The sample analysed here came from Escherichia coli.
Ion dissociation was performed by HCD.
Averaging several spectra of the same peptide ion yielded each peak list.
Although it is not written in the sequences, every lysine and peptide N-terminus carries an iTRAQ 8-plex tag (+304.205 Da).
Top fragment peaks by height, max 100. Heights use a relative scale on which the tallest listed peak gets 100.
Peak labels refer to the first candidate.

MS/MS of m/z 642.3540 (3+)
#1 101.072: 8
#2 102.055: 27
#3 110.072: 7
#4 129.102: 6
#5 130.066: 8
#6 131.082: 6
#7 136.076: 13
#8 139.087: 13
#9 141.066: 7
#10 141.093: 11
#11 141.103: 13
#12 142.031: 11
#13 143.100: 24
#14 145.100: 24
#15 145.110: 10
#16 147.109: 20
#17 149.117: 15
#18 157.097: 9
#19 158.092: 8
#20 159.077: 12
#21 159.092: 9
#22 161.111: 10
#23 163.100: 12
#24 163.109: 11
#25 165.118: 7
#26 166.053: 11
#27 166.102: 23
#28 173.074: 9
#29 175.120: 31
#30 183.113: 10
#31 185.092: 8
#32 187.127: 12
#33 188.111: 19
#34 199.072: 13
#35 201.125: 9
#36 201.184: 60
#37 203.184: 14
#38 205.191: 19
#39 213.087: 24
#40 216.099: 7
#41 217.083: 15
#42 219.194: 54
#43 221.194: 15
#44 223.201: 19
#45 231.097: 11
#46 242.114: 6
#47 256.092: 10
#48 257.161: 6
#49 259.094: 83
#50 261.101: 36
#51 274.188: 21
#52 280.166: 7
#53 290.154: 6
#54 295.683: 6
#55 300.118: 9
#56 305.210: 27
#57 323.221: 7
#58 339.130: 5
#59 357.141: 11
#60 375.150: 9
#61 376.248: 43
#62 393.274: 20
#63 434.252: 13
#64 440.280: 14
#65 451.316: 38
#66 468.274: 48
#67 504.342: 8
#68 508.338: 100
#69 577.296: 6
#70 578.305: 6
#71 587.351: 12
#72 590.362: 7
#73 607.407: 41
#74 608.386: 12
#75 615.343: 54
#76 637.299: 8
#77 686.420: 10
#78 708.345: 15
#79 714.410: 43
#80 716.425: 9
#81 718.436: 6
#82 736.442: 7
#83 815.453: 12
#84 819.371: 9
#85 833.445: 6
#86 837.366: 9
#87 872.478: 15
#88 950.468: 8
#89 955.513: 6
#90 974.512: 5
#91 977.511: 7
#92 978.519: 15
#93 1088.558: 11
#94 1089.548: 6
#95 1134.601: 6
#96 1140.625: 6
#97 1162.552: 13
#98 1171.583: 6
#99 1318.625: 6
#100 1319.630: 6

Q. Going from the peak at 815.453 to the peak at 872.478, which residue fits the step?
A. Gap 57.025: glycine (G), residue mass 57.021.

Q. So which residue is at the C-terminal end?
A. K (lysine).

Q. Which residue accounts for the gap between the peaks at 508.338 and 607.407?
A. Gap: 99.069 | Match: valine (V) | Residue mass: 99.068

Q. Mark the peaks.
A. 451.316 y1, 508.338 y2, 607.407 y3, 736.442 y4, 468.274 b1, 615.343 b2, 714.410 b3, 815.453 b4, 872.478 b5, 1088.558 b7, 718.436 y4-H2O, 955.513 b6-H2O, 1171.583 b8-H2O, 440.280 a1, 587.351 a2, 686.420 a3, 375.150 int(TGTD), 102.055 Imm-E, 136.076 Imm-Y, 305.210 cleaved tag, 1089.548 b7 M+1

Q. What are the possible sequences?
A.
#1 YFVTGTDTEVGK (confidence 99%)

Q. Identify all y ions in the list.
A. y1, y2, y3 and y4.